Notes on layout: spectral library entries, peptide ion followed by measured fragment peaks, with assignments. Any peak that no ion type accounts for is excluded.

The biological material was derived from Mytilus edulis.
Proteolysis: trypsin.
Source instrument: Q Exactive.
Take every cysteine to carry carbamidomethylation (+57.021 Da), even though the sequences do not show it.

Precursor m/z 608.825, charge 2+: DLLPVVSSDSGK
Masse 84.081 Int. 15 <immonium K-NH3>
Masse 86.097 Int. 90 <immonium L/I>
Masse 88.039 Int. 2 <a1>
Masse 129.102 Int. 20 <y1-H2O>
Masse 130.086 Int. 8 <y1-NH3>
Masse 147.113 Int. 17 <y1>
Masse 169.133 Int. 40 <int(PV-CO)>
Masse 183.148 Int. 3 <int(LP-CO)>
Masse 187.107 Int. 4 <y2-NH3>
Masse 197.128 Int. 33 <int(PV)>
Masse 201.123 Int. 91 <a2>
Masse 204.133 Int. 5 <y2>
Masse 211.143 Int. 4 <int(LP)>
Masse 229.118 Int. 76 <b2>
Masse 291.165 Int. 19 <y3>
Masse 296.196 Int. 10 <int(PVV)>
Masse 310.211 Int. 2 <int(LPV)>
Masse 342.202 Int. 5 <b3>
Masse 383.228 Int. 3 <int(PVVS)>
Masse 406.192 Int. 6 <y4>
Masse 438.226 Int. 24 <y9^2+>
Masse 493.224 Int. 12 <y5>
Masse 562.244 Int. 4 <y6-H2O>
Masse 580.256 Int. 40 <y6>
Masse 585.284 Int. 8 <int(PVVSSD)>
Masse 661.313 Int. 4 <y7-H2O>
Masse 679.324 Int. 67 <y7>
Masse 778.393 Int. 24 <y8>
Masse 875.445 Int. 100 <y9>
Masse 988.526 Int. 6 <y10>
Probability: 0.99

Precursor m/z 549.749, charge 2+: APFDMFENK
Masse 84.045 Int. 11 <immonium E-H2O>
Masse 84.081 Int. 44 <immonium K-NH3>
Masse 87.055 Int. 11 <immonium N>
Masse 88.039 Int. 14 <immonium D>
Masse 102.055 Int. 12 <immonium E>
Masse 104.053 Int. 13 <immonium M>
Masse 120.081 Int. 100 <immonium F>
Masse 129.102 Int. 69 <y1-H2O>
Masse 130.086 Int. 13 <y1-NH3>
Masse 141.102 Int. 70 <a2>
Masse 147.112 Int. 23 <y1>
Masse 169.096 Int. 37 <b2>
Masse 243.144 Int. 3 <y2-H2O>
Masse 244.128 Int. 13 <y2-NH3>
Masse 261.155 Int. 51 <y2>
Masse 360.154 Int. 39 <int(PFD)>
Masse 372.187 Int. 15 <y3-H2O>
Masse 390.199 Int. 16 <y3>
Masse 394.142 Int. 26 <int(FDM)>
Masse 408.156 Int. 4 <int(MFE)>
Masse 431.194 Int. 3 <b4>
Masse 491.194 Int. 11 <int(PFDM)>
Masse 514.230 Int. 29 <y8^2+>
Masse 523.186 Int. 4 <int(DMFE)>
Masse 537.266 Int. 26 <y4>
Masse 668.307 Int. 29 <y5>
Masse 766.300 Int. 3 <y6-NH3>
Masse 767.300 Int. 7 <int(PFDMFE)>
Masse 783.331 Int. 57 <y6>
Masse 913.381 Int. 3 <y7-NH3>
Masse 930.399 Int. 61 <y7>
Masse 1027.450 Int. 7 <y8>
Probability: 0.99

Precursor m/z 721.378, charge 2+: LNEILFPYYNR
Masse 102.055 Int. 4 <immonium E>
Masse 120.081 Int. 62 <immonium F>
Masse 136.075 Int. 51 <immonium Y>
Masse 175.119 Int. 24 <y1>
Masse 199.180 Int. 14 <int(IL-CO)>
Masse 200.139 Int. 7 <a2>
Masse 211.107 Int. 12 <b2-NH3>
Masse 215.139 Int. 31 <int(EI-CO)>
Masse 227.175 Int. 6 <int(IL)>
Masse 228.133 Int. 44 <b2>
Masse 233.128 Int. 6 <int(PY-CO)>
Masse 243.132 Int. 5 <int(EI)>
Masse 261.123 Int. 6 <int(PY)>
Masse 289.159 Int. 6 <y2>
Masse 329.182 Int. 6 <a3>
Masse 339.167 Int. 7 <b3-H2O>
Masse 340.149 Int. 18 <b3-NH3>
Masse 357.176 Int. 69 <b3>
Masse 442.267 Int. 6 <a4>
Masse 453.230 Int. 6 <b4-NH3>
Masse 470.261 Int. 7 <b4>
Masse 695.317 Int. 15 <y5-NH3>
Masse 712.339 Int. 100 <y5>
Masse 859.408 Int. 73 <y6>
Masse 972.492 Int. 79 <y7>
Masse 1085.578 Int. 25 <y8>
Probability: 0.99